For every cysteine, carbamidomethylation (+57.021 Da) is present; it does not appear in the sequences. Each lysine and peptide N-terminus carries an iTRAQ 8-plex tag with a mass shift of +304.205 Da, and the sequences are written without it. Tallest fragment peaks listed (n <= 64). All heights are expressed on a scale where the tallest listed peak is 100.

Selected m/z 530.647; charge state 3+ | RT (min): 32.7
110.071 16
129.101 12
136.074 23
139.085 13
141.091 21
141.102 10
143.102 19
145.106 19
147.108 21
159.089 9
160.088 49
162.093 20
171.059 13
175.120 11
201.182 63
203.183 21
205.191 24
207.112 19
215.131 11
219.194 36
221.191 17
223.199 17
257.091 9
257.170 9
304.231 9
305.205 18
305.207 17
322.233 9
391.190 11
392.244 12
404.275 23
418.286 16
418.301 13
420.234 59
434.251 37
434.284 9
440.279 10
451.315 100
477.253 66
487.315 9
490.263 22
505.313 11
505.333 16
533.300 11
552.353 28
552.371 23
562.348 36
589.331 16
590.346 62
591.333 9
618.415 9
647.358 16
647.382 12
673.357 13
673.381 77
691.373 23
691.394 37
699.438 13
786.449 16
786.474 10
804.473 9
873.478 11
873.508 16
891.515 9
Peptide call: DGLTISFTK
Certainty: high, 99%
Intensity explained: 38%
Source protein: Ubiquitin carboxyl-terminal hydrolase 9X (Usp9x, P70398)
Residues: 122-130
Neutral mass: 1588.919 Da
Stretches of unproven order: none
Annotated peaks: y1 (451.315); y2 (552.371); y3 (699.438); y4 (786.474); b1 (420.234); b2 (477.253); b3 (590.346); b4 (691.394); b5 (804.473); b6 (891.515); y1-NH3 (434.284); b4-H2O (673.381); b6-H2O (873.508); a1 (392.244); a3 (562.348)

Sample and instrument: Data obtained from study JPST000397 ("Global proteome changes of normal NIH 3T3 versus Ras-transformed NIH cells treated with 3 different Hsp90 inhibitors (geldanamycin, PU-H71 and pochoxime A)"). The sample material stems from Mus musculus. Protease: trypsin. Which instrument? TripleTOF 5600.